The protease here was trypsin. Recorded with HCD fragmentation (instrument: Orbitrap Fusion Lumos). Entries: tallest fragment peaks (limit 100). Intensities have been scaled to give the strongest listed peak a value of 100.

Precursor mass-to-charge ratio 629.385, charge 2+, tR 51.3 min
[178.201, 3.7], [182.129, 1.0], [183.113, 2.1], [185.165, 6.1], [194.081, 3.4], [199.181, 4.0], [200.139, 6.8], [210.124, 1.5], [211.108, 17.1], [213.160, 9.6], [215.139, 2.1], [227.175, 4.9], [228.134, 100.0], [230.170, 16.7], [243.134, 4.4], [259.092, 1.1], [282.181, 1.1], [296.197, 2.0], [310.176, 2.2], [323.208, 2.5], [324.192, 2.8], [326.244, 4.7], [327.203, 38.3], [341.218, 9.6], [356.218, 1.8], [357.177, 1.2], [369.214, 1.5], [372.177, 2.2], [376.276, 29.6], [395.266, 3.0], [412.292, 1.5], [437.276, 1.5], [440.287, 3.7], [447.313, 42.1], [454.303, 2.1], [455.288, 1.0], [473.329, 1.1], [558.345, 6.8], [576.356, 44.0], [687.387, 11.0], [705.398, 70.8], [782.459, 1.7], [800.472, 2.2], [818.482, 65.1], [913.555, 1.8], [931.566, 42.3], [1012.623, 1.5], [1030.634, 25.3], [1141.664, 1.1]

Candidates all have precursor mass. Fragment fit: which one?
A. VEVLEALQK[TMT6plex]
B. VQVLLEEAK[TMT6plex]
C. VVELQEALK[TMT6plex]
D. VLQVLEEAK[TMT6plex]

Best fit: B

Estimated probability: 0.99
Annotation: 228.134 = b2; 705.398 = y4; 818.482 = y5; 576.356 = y3; 931.566 = y6; 447.313 = y2; 327.203 = b3; 376.276 = y1; 1030.634 = y7; 211.108 = b2-NH3; 230.170 = whole tag; 687.387 = y4-H2O; 341.218 = int QVL; 213.160 = int VL; 200.139 = a2; 558.345 = y3-H2O; 185.165 = int VL-CO; 227.175 = int LL; 326.244 = int VLL; 243.134 = int LE; 199.181 = int LL-CO; 440.287 = b4; 372.177 = int LEE; 800.472 = y5-H2O; 310.176 = b3-NH3; 215.139 = int LE-CO; 454.303 = int QVLL; 356.218 = int LLE; 913.555 = y6-H2O; 412.292 = a4; 1012.623 = y7-H2O; 210.124 = b2-H2O; 259.092 = int EE; 1141.664 = y8-NH3; 455.288 = int VLLE